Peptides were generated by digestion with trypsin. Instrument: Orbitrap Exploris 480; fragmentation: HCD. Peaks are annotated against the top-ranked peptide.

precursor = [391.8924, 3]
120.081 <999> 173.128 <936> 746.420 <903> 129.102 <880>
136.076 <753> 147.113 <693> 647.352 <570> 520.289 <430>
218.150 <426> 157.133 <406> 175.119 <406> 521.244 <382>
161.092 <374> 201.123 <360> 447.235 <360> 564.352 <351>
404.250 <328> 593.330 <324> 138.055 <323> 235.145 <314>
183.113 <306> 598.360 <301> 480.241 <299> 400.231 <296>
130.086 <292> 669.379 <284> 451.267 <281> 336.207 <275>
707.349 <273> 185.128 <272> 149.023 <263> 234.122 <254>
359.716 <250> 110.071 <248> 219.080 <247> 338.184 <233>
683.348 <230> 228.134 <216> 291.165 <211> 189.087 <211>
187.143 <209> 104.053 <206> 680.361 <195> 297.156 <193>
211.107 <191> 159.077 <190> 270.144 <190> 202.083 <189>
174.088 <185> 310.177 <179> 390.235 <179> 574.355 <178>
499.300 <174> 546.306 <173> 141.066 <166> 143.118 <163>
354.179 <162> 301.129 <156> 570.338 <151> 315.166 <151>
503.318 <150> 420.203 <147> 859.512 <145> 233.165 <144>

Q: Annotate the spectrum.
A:
ion	m/z
y6	746.420
y1-H2O	129.102
imm. Y	136.076
y1	147.113
y5	647.352
y3	447.235
y1-NH3	130.086
imm. H	110.071
int. TVH	338.184
b2	228.134
b3-H2O	297.156
b2-NH3	211.107
y2	310.177
y4	546.306
b3	315.166
y7	859.512

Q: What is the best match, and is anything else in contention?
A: LNSIVTVHYK
Probability correct: 99%
Competing matches: nothing close

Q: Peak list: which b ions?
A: b2 and b3.

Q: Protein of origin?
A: Peptidyl-prolyl cis-trans isomerase (DWX27_20770, A0AAQ0LK52, Bacteroides intestinalis), residues 47 to 56 (not unique: other genes encoding it, 4).

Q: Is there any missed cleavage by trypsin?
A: No missed sites.

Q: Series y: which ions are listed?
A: y1, y2, y3, y4, y5, y6 and y7.